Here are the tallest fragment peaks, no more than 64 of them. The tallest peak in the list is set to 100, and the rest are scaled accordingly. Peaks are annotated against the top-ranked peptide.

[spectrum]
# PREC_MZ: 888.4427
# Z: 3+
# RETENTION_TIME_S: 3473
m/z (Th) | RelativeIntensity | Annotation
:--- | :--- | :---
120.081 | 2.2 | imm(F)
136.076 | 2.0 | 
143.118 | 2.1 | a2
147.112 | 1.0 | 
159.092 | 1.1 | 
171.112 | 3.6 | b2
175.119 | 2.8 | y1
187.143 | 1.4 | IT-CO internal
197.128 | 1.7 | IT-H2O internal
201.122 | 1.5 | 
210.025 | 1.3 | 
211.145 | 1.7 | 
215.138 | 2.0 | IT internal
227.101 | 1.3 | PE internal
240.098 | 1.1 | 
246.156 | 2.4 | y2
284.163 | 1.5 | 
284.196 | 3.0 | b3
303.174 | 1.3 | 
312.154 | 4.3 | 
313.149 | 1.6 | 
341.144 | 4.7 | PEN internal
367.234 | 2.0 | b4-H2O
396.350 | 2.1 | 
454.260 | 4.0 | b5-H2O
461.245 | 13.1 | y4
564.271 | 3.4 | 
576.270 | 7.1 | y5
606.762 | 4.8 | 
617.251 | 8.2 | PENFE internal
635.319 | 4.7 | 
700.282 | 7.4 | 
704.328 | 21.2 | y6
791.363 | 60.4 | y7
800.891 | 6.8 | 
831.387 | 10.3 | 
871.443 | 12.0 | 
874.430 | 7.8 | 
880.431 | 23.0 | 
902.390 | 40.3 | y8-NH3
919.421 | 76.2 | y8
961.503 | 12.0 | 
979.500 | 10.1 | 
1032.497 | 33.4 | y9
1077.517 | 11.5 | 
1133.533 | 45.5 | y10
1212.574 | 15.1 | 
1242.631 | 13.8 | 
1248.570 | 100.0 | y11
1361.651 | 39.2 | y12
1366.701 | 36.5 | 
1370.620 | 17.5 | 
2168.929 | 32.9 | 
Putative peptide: AVITSPENFETLIDTLQSQDNTAR, confident, 99%
Modified residues: none; Formula: C113H183N31O43; Monoisotopic mass: 2662.3086 Da; Precursor mass error: -0.9 ppm; Cleavages seen: 13 of 23; Precursor neutral mass: 2662.306 Da; Peptide ends: one end was not made by the enzyme

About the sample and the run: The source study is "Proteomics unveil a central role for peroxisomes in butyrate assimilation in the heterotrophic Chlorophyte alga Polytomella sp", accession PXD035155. Source organism: Polytomella sp. SAG 198.80. Sample details: strain: SAG 198.80; material: cells; medium: HAP medium with acetate (1 gC/L); time: exponential growth phase. Protein digestion was performed with trypsin. The data come from Q Exactive HF.